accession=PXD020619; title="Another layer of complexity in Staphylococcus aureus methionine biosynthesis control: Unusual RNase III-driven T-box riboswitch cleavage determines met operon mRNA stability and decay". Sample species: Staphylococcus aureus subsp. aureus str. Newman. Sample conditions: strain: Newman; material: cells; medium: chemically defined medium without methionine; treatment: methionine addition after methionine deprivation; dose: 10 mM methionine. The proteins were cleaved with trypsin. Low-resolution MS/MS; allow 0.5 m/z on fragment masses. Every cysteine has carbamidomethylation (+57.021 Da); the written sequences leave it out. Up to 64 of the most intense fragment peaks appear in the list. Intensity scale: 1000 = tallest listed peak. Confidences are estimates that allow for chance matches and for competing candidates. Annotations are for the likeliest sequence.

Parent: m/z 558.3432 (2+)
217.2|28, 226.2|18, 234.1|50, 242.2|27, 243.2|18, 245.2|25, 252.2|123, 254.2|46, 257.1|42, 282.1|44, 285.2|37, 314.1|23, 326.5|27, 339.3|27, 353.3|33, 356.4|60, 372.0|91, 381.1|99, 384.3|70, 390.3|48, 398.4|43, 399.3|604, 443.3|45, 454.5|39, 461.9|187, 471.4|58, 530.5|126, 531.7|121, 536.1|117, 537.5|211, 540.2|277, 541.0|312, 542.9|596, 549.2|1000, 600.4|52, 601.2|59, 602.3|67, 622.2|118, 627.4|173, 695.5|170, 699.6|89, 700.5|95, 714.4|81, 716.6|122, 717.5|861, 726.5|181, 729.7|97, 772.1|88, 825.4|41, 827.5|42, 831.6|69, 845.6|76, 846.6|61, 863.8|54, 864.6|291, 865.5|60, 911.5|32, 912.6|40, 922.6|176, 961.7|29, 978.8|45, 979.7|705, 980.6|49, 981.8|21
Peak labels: {"y(2)+": 252.2, "b(4)+": 390.3, "y(3)+": 399.3, "y(8)++": 461.9, "b(5)-H2O+": 471.4, "precursor-H2O++": 549.2, "y(5)+": 627.4, "b(7)-H2O+": 699.6, "b(7)-NH3+": 700.5, "b(7)+": 717.5, "y(6)+": 726.5, "b(8)+": 864.6, "b(8)+ isotope": 865.5, "y(8)+": 922.6, "y(9)+": 979.7, "y(9)+ isotope": 980.6}
Likeliest peptide: K[+8.0142]GPVVIDFPK[+8.0142], probability 99%
Modified residues: a heavy SILAC label on K1 and a heavy SILAC label on K10 | Chemical formula: C41[13C]12H86N8[15N]4O13 | Matched intensity: 54% | Precursor neutral mass: 1114.672 Da